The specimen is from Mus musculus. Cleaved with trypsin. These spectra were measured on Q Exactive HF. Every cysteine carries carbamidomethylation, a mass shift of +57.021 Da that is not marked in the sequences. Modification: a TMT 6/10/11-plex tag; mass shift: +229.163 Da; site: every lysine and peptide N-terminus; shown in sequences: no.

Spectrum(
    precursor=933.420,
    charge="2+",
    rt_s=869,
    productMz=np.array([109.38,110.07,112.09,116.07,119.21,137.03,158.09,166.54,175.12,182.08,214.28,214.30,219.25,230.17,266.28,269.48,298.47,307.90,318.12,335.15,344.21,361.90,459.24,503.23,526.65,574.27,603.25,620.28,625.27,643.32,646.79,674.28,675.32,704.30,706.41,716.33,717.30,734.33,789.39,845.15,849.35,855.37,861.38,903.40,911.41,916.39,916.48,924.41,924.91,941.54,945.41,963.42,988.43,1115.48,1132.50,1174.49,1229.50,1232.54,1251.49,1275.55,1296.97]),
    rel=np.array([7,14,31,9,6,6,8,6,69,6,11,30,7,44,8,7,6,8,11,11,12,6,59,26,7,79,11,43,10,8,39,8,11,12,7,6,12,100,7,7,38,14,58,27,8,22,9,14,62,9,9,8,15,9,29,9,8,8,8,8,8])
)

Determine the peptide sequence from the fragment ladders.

With m/z 933.420 and charge 2+, the precursor has a neutral mass of 1864.825 Da.

Beginning at water plus a proton (19.018), read the y ions from the C-terminus:
y1 175.12: +156.10 = R
y2 335.15: +160.03 = C(+57.02)
y 620.28: +285.13 = a gap that may be E + R, or V + W (this step gives no order)
y 734.33: +114.05 = N
y 849.35: +115.02 = D
Whole peptide (MH+) minus the last y ion: 1016.48 = a stretch that the mass alone does not identify

We read the b series from the N-terminus, starting from a proton (1.007):
b1 344.21: +343.20 = N with the terminal +229.16
b2 459.24: +115.03 = D
b3 574.27: +115.03 = D
b4 675.32: +101.05 = T
b 861.38: +186.06 = a gap that may be W, or A + D, or E + G (this step gives no order)
b 1132.50: +271.12 = a gap that may be D + R (this step gives no order)

The complement of y 849.35 lies 156.11 from b 861.38: R

Partial sequence: NDDT{186.06}RDN{285.13}CR.

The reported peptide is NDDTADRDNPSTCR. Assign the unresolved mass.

AD weighs 186.064, for the gap of 186.06.
PST weighs 285.132, for the gap of 285.13.
The whole peptide comes to 1864.817 Da, against 1864.825 measured.

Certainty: 0.99
What each peak is: y1 (175.12); y2 (335.15); y5 (620.28); y6 (734.33); y7 (849.35); y8²⁺ (503.23); y11²⁺ (646.79); y12²⁺ (704.30); b1 (344.21); b2 (459.24); b3 (574.27); b4 (675.32); b6 (861.38); b8 (1132.50); y1-NH3 (158.09); y2-NH3 (318.12); y5-NH3 (603.25); y6-NH3 (717.30); y8-NH3 (988.43); y10-NH3 (1174.49); y11-NH3 (1275.55); b8-NH3 (1115.48); parent-H2O²⁺ (924.41); parent-NH3²⁺ (924.91); immonium R-NH3 (112.09); cleaved tag (230.17)